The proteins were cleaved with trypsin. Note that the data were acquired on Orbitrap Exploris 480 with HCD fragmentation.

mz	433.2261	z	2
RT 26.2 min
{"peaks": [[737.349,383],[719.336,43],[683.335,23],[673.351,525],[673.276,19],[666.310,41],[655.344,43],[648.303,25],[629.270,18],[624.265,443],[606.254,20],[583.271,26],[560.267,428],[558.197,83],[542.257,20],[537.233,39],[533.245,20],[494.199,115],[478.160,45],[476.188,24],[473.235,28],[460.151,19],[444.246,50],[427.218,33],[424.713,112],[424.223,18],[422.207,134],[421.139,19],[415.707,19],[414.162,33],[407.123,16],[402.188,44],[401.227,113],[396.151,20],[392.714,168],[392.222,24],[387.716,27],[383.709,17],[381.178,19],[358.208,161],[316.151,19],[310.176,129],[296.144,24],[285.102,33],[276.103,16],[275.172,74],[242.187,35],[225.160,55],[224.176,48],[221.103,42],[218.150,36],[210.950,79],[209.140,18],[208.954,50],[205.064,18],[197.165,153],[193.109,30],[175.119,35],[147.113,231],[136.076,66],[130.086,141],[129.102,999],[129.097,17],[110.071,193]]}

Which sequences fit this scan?
KLSDM[+15.9949]GAK, probability 0.99

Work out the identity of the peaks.
129.10 = y1-18; 130.09 = y1-17; 147.11 = y1; 218.15 = y2; 224.18 = b2-18; 225.16 = b2-17; 242.19 = b2; 275.17 = y3; 276.10 = int. M[+15.9949]GA; 296.14 = b5^2+; 316.15 = int. LSD; 358.21 = y4-64; 401.23 = precursor-64^2+; 407.12 = int. SDM[+15.9949]G; 422.21 = y4; 424.22 = precursor-18^2+; 424.71 = precursor-17^2+; 427.22 = b4-17; 444.25 = b4; 473.24 = y5-64; 537.23 = y5; 560.27 = y6-64; 606.25 = y6-18; 624.27 = y6; 648.30 = b6; 655.34 = b7-64; 673.35 = y7-64; 719.34 = b7; 737.35 = y7

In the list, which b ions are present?
b2, b4, b5, b6 and b7.

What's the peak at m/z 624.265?
The ion observed at m/z 624.265 is y6. It represents the last 6 residues (SDMGAK), charge 1+.

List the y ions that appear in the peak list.
y1, y2, y3, y4, y5, y6 and y7.